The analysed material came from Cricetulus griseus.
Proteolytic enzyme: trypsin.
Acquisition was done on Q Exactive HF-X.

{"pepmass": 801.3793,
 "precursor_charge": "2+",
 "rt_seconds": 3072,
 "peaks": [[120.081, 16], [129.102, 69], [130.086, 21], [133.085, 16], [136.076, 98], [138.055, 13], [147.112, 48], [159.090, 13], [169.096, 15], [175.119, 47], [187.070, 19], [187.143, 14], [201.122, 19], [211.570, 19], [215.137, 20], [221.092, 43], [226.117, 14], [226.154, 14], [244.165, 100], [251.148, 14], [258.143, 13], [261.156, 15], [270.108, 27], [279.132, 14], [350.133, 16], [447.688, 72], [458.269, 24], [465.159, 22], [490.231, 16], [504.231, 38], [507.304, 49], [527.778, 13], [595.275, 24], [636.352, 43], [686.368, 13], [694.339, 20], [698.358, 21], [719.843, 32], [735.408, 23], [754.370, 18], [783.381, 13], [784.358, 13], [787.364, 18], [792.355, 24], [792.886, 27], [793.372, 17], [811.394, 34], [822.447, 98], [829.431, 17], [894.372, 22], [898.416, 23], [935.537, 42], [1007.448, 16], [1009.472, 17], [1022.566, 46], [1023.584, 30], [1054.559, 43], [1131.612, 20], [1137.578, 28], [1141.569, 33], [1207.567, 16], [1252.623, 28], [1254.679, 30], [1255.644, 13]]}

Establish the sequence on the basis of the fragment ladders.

Neutral precursor mass: 1600.744 Da, from m/z 801.3793 at charge 2+.

y ladder, read from the C-terminal end, beginning with water plus a proton (19.018):
y1 147.112: +128.094 = K
y? 507.304: +360.192 = a stretch that the mass alone does not identify
y? 636.352: +129.048 = E
y? 735.408: +99.056 = V
y? 822.447: +87.039 = S
y? 935.537: +113.090 = L/I
y? 1022.566: +87.029 = S
y? 1137.578: +115.012 = D
y? 1252.623: +115.045 = tentatively D
From the last y ion up to MH+: 349.13 = perhaps W + Y (order unknown)

b series read N-terminus first; origin at a proton (1.007):
b2 221.092: +220.085 = perhaps G + Y (order unknown)
b3 350.133: +129.041 = E
b4 465.159: +115.026 = tentatively D

Result: [220.085 Da]E[115.026 Da]DSLSVE[360.192 Da]K, incomplete where a mass is shown. Each L may be isoleucine.

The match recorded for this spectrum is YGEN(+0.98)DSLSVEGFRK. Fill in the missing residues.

YG accounts for the 220.085 gap (calc. 220.085).
N(+0.98) accounts for the 115.026 gap (calc. 115.027).
GFR accounts for the 360.192 gap (calc. 360.191).
The peptide's calculated mass is 1600.737 Da.

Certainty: 99%
Identified fragments:
120.081 → Imm-F
129.102 → y1-H2O
130.086 → y1-NH3
136.076 → Imm-Y
147.112 → y1
221.092 → b2
350.133 → b3
465.159 → b4
507.304 → y4
636.352 → y5
719.843 → y13^2
735.408 → y6
792.355 → parent-H2O^2
822.447 → y7
935.537 → y8
1022.566 → y9
1137.578 → y10
1252.623 → y11